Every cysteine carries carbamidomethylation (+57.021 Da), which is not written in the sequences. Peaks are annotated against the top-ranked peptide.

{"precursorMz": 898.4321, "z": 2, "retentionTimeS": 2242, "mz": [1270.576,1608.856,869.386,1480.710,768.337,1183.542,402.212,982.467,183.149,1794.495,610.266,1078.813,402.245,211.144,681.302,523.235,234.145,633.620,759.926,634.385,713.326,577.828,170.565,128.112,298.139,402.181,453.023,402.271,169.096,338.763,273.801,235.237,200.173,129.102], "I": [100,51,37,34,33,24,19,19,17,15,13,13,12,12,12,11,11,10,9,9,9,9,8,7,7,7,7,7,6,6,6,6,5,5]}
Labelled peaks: 234.15 = y2, 523.24 = y5, 610.27 = y6, 681.30 = y7, 768.34 = y8, 869.39 = y9, 982.47 = y10, 1183.54 = y12, 1270.58 = y13, 1480.71 = y15, 129.10 = y1-18, 169.10 = b2-18, 298.14 = b3-18, 183.15 = PI-28 internal, 211.14 = PI internal
Top candidate: VSEPISSNLTSASSSDSK
ID confidence: high
Other contenders: none close
Chemical formula: C72H122N20O33; Precursor mass error: +0.7 ppm; Bond coverage: 10 of 17; Neutral mass: 1794.850 Da; Residues whose order the peaks leave open: V1-E3, P4-I5, S7-N8, S14-D16, S17-K18

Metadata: The sample derives from Schistosoma mansoni. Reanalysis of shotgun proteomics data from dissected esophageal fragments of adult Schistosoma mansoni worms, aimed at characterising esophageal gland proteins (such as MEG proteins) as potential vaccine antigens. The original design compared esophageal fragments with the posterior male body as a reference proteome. Experimental condition: material: esophageal fragment of adult worm; time: adult, 45 days after mouse infection. Protein cleavage by trypsin. Mass spectrometer: Q Exactive HF.